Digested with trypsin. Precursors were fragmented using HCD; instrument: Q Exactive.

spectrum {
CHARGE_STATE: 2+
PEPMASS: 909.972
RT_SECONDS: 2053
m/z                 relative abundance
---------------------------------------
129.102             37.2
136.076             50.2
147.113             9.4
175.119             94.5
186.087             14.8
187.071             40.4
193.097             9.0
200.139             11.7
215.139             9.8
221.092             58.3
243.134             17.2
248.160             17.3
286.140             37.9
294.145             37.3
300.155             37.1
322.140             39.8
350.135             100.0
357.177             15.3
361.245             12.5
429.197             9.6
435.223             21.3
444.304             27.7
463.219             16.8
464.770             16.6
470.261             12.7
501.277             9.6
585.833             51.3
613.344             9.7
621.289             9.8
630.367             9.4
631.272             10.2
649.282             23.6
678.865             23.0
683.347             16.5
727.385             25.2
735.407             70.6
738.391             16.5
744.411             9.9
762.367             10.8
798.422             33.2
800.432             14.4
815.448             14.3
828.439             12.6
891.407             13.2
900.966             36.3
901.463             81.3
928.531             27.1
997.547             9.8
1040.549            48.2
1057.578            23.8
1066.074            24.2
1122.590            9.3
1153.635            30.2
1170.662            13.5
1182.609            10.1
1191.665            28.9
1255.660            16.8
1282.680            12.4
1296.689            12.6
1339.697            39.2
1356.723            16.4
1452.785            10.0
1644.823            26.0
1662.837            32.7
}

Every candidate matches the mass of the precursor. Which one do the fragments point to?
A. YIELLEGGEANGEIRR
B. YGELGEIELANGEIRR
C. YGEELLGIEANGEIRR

YGELGEIELANGEIRR, candidate B. Matched b and y ions per candidate: 7 for A, 21 for B and 12 for C.

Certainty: very high
Peak assignments:
ion	m/z
imm Y	136.076
y1	175.119
internal-AN	186.087
internal-GE	187.071
a2	193.097
internal-EL-CO	215.139
b2	221.092
internal-EL	243.134
internal-GEL	300.155
a3	322.140
b3	350.135
internal-GELG	357.177
internal-ELGE	429.197
a4	435.223
y3	444.304
b4	463.219
y8 2+	464.770
y10 2+	585.833
y5-NH3	613.344
a6	621.289
y5	630.367
b6-H2O	631.272
b6	649.282
y12 2+	678.865
y6-NH3	727.385
y13 2+	735.407
y6	744.411
b7	762.367
y7-NH3	798.422
y7	815.448
y15 2+	828.439
b8	891.407
precursor-H2O 2+	900.966
precursor-NH3 2+	901.463
y8	928.531
y9-NH3	1040.549
y9	1057.578
y10-NH3	1153.635
y10	1170.662
y11-NH3	1282.680
y12-NH3	1339.697
y12	1356.723
y13-NH3	1452.785
b15	1644.823